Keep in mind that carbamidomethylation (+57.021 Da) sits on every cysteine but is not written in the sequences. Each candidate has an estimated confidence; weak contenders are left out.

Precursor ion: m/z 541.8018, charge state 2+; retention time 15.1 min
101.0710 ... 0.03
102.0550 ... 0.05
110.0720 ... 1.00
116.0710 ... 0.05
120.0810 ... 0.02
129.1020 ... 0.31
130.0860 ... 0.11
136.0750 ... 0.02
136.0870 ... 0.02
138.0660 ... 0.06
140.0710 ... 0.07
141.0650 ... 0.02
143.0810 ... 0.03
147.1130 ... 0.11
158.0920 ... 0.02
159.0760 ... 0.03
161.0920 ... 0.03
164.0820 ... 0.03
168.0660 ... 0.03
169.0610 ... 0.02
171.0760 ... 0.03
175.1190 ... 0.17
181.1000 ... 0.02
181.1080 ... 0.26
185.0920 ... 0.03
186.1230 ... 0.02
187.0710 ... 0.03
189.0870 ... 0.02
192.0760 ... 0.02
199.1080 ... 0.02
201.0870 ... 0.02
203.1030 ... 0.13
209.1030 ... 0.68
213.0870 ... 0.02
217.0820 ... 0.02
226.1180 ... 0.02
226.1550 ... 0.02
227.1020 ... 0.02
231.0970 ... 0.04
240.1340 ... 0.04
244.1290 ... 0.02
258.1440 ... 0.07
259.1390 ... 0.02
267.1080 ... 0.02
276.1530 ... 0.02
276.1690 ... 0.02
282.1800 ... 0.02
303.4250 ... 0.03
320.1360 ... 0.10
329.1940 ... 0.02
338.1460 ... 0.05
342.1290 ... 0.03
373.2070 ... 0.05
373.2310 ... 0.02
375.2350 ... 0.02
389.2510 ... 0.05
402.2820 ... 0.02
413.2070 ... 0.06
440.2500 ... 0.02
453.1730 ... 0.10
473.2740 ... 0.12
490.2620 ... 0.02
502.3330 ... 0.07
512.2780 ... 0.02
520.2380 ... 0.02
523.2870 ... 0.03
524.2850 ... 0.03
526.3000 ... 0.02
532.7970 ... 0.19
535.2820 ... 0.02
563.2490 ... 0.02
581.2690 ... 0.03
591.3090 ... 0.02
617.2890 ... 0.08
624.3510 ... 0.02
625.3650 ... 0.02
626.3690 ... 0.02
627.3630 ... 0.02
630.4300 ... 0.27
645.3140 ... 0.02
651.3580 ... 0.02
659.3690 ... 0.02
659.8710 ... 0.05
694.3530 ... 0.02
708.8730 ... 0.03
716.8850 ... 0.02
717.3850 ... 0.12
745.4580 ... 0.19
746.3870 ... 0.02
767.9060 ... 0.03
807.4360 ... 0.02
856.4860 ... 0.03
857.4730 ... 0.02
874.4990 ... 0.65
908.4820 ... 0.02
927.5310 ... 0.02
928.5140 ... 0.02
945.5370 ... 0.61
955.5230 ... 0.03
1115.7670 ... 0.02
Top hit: HAEDKLITR (0.99)
Theoretical neutral mass: 1081.5880 Da | Precursor error: +1.0 ppm | Explained intensity: 65% | Bonds covered: 8 of 8 | Observed mass: 1081.589 Da
Fragment annotation: 175.1190 = y1, 276.1690 = y2, 389.2510 = y3, 502.3330 = y4, 630.4300 = y5, 745.4580 = y6, 373.2310 = y6²⁺, 874.4990 = y7, 945.5370 = y8, 473.2740 = y8²⁺, 209.1030 = b2, 338.1460 = b3, 453.1730 = b4, 581.2690 = b5, 694.3530 = b6, 807.4360 = b7, 908.4820 = b8, 158.0920 = y1-NH3, 259.1390 = y2-NH3, 856.4860 = y7-H2O, 857.4730 = y7-NH3, 927.5310 = y8-H2O, 928.5140 = y8-NH3, 320.1360 = b3-H2O, 181.1080 = a2, 532.7970 = precursor-H2O²⁺, 201.0870 = AE internal, 244.1290 = DK internal, 102.0550 = immonium E, 110.0720 = immonium H

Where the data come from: The digestion used trypsin. The mass spectrometer used for acquisition was Q Exactive HF-X.